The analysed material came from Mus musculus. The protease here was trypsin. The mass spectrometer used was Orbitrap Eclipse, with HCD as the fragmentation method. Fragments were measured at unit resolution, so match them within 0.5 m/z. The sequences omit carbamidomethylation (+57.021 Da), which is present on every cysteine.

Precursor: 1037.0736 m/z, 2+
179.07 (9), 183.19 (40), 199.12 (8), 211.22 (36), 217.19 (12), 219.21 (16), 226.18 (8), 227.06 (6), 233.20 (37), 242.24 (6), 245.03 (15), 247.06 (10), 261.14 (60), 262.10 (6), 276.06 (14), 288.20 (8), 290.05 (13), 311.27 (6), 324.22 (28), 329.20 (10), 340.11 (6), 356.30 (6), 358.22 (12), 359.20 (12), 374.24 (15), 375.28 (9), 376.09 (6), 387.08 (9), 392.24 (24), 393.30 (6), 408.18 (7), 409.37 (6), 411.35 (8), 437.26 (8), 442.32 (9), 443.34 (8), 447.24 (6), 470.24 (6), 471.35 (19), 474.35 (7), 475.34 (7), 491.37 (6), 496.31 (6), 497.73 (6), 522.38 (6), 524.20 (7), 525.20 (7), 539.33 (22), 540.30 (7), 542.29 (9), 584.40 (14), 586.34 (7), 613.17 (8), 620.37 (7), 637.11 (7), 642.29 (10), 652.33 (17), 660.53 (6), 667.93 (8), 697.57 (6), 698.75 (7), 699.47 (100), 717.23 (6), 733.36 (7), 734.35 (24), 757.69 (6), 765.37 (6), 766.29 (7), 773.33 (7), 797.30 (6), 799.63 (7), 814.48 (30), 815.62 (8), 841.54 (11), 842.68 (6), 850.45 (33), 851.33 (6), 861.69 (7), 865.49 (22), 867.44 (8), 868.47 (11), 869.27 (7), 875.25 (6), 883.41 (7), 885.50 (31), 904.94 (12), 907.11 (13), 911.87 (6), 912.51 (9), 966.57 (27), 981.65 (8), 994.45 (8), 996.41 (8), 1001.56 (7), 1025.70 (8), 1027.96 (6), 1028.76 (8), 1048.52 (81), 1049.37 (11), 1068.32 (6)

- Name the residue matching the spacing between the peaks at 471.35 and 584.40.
  The step is 113.05; leucine or isoleucine (L/I) has residue mass 113.08 and matches it.

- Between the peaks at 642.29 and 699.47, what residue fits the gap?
  The gap amounts to 57.18; the matching residue is glycine (G) at residue mass 57.02.

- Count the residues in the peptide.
  19 residues.

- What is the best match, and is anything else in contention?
  FLLPILSQIYADGPGEALR, probability 0.99

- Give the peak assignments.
  * 233.20 = a2
* 261.14 = b2
* 288.20 = y2
* 356.30 = b3-H2O
* 374.24 = b3
* 471.35 = b4
* 584.40 = b5
* 642.29 = y6
* 697.57 = b6
* 699.47 = y7
* 814.48 = y8
* 815.62 = y8 iso1
* 850.45 = y16++
* 867.44 = y9-H2O
* 868.47 = y9-NH3
* 885.50 = y9
* 907.11 = y17++
* 912.51 = b8
* 1025.70 = b9
* 1048.52 = y10
* 1049.37 = y10 iso1

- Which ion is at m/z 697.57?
  m/z 697.57 represents b6, namely the first 6 residues (FLLPIL), charge 1+.

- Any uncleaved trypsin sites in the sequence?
  Zero missed sites.

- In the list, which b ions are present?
  b2, b3, b4, b5, b6, b8 and b9.

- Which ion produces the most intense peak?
  The identity of the m/z 699.47 peak is y7: the last 7 residues (GPGEALR), charge 1+.